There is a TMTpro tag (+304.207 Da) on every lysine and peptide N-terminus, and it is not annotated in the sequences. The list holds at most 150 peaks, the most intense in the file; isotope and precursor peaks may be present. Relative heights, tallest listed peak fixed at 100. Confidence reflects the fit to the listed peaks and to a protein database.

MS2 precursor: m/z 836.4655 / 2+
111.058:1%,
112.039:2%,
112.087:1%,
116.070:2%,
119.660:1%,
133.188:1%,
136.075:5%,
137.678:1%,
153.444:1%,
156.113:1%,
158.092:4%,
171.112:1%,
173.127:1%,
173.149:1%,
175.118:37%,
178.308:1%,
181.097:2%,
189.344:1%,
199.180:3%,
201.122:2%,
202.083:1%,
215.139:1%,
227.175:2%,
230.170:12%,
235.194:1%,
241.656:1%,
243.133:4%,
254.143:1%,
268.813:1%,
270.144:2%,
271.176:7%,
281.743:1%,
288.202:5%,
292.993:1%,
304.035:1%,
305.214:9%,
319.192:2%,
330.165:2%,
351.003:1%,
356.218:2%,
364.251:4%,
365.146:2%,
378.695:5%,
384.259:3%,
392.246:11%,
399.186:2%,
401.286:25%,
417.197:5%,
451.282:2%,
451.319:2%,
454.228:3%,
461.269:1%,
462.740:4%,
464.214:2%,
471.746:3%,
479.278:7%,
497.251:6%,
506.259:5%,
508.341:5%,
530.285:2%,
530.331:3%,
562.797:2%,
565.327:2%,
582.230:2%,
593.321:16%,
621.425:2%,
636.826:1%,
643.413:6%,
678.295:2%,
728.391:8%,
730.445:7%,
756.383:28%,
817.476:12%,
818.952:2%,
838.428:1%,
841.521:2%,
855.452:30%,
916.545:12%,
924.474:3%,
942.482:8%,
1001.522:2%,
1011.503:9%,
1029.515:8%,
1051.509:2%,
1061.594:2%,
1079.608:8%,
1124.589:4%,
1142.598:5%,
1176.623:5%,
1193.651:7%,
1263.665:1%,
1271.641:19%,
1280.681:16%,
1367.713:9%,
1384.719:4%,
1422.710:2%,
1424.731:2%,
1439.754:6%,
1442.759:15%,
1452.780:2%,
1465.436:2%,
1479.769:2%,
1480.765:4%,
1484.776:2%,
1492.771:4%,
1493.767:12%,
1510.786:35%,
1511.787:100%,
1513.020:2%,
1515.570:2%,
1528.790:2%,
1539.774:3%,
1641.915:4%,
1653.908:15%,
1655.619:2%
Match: SSNYVSSLEILR (prob. 99%)
Calculated mass: 1670.9164 Da
Explained intensity: 54%
Cleavages seen: 11 of 11
Taxon: Mus musculus
Observed mass: 1670.916 Da
What each peak is: 112.087 (imm(R-NH3)), 136.075 (imm(Y)), 158.092 (y1-NH3), 173.127 (int(SL-CO)), 175.118 (y1), 199.180 (int(IL-CO)), 201.122 (int(SL)), 202.083 (int(SN)), 215.139 (int(LE-CO)), 227.175 (int(IL)), 243.133 (int(LE)), 271.176 (y2-NH3), 288.202 (y2), 305.214 (cleaved tag), 330.165 (int(SLE)), 356.218 (int(LEI)), 364.251 (a1), 365.146 (int(SNY)), 384.259 (y3-NH3), 392.246 (b1), 401.286 (y3), 417.197 (int(SSLE)), 451.282 (a2), 461.269 (b2-H2O), 464.214 (int(SNYV)), 479.278 (b2), 530.331 (y4), 565.327 (a3), 593.321 (b3), 643.413 (y5), 728.391 (a4), 730.445 (y6), 756.383 (b4), 817.476 (y7), 838.428 (b5-NH3), 855.452 (b5), 916.545 (y8), 924.474 (b6-H2O), 942.482 (b6), 1001.522 (a7), 1011.503 (b7-H2O), 1029.515 (b7), 1061.594 (y9-H2O), 1079.608 (y9), 1124.589 (b8-H2O), 1142.598 (b8), 1176.623 (y10-NH3), 1193.651 (y10), 1263.665 (y11-NH3), 1271.641 (b9), 1280.681 (y11), 1384.719 (b10)

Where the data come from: Origin (species): Mus musculus. Experimental condition: strain: C57BL/6J; genotype: wild type; mixed in run: ages 6, 15, 24 and 30 months. The protein sample was treated with trypsin for digestion. What were the spectra measured on? Orbitrap Fusion Lumos.